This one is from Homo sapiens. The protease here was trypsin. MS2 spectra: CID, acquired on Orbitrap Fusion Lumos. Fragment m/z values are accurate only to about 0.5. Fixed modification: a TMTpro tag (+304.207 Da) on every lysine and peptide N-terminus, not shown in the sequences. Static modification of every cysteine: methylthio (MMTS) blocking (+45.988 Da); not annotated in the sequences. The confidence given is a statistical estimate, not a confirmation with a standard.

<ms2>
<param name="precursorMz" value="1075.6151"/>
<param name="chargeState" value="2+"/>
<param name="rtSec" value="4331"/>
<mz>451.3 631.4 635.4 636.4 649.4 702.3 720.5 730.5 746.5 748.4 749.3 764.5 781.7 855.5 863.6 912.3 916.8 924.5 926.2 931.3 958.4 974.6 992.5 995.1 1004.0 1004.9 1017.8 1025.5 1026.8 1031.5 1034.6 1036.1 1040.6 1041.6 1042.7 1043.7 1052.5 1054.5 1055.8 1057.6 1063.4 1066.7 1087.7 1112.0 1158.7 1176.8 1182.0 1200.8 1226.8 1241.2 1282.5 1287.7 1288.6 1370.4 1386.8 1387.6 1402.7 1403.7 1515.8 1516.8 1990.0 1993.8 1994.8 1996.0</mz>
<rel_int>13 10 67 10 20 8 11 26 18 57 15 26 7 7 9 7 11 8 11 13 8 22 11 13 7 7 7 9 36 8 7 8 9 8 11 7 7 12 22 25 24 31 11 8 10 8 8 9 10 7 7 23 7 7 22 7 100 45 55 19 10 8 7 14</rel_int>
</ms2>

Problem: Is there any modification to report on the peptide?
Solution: No modifications to list.

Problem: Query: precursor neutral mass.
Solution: 2149.216 Da, where the mass equals 2 times (m/z − 1.00728).

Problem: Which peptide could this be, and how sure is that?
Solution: GLSSVPEIAEVEPSK
Chance of being right: 0.99

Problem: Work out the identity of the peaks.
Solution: 1402.7: y10, 635.4: y3, 748.4: b5, 1515.8: b12, 1403.7: y10 isotope, 1066.7: precursor-H2O++, 730.5: b5-H2O, 764.5: y4, 1287.7: b10, 1386.8: b11, 974.6: b7, 649.4: b4, 1516.8: b12 isotope, 746.5: y4-H2O, 749.3: b5 isotope, 451.3: y1, 720.5: a5, 1087.7: b8, 992.5: y6, 1158.7: b9, 631.4: b4-H2O, 636.4: y3 isotope, 863.6: y5, 702.3: y10++, 1176.8: y8, 1387.6: b11 isotope, 1288.6: b10 isotope